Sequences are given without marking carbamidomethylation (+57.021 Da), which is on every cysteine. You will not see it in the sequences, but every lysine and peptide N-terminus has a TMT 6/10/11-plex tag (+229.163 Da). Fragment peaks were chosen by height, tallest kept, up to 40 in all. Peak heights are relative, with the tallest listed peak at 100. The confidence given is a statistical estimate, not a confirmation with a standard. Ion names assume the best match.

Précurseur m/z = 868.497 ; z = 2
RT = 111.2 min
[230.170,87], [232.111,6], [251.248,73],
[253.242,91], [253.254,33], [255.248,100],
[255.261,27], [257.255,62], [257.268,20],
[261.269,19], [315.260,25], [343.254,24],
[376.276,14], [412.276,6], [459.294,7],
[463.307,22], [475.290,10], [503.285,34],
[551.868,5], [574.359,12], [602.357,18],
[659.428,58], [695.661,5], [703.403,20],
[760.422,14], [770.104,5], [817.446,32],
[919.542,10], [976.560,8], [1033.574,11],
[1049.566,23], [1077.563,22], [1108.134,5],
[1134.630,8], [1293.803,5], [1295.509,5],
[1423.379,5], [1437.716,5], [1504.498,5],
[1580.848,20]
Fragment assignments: y1 at 376.276; y2 at 463.307; y4 at 659.428; y6 at 919.542; y7 at 976.560; y8 at 1033.574; y9 at 1134.630; b1 at 343.254; b2 at 503.285; b3 at 602.357; b4 at 703.403; b5 at 760.422; b6 at 817.446; b8 at 1077.563; a1 at 315.260; a2 at 475.290; a3 at 574.359; a8 at 1049.566; intact tag at 230.170
Top candidate: ICVTGGPYPVSK (confidence 99%)
Mods: only the fixed ones; Formula: C73[13C]8H132N16[15N]2O21S; Bonds covered: 9 of 11; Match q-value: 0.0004; Protein: Retinol dehydrogenase 7-like (A0A3Q2CP54); Location: 169-180; Taxon: Cyprinodon variegatus; Measured neutral mass: 1734.979 Da

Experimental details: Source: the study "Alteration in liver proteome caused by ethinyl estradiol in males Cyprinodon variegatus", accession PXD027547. The biological source of the sample is Cyprinodon variegatus. Sample conditions: run type: fraction series; material: liver; sex: male; TMT mix: 5 ethinyl estradiol 100 ng/L pools and 5 solvent control (DMSO) pools; time: 7 days exposure. Proteins were proteolysed with trypsin. Recorded on LTQ Orbitrap Elite.